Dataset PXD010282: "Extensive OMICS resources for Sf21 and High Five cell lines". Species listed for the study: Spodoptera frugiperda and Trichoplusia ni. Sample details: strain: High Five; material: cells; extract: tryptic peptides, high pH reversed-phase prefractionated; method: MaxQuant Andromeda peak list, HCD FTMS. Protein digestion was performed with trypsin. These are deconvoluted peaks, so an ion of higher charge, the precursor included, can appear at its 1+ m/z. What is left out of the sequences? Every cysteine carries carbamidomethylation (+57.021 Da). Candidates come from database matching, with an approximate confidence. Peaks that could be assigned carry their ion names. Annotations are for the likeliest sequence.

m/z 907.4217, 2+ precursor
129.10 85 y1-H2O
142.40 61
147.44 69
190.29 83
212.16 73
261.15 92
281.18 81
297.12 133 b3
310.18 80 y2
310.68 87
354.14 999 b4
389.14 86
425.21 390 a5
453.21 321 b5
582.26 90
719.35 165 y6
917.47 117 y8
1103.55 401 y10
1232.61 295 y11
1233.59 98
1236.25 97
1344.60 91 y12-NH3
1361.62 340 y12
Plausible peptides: {"(pyro)-QNAGVEEADVVSNHAYK": "99%"}
Formula: C77H116N22O29
Calculated monoisotopic mass: 1812.8279 Da
Error: +0.5 ppm
Intensity explained: 79%
Bonds covered: 8 of 16
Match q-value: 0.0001
Stretches of unproven order: Q1-A3, A8-D9, S12-A15, Y16-K17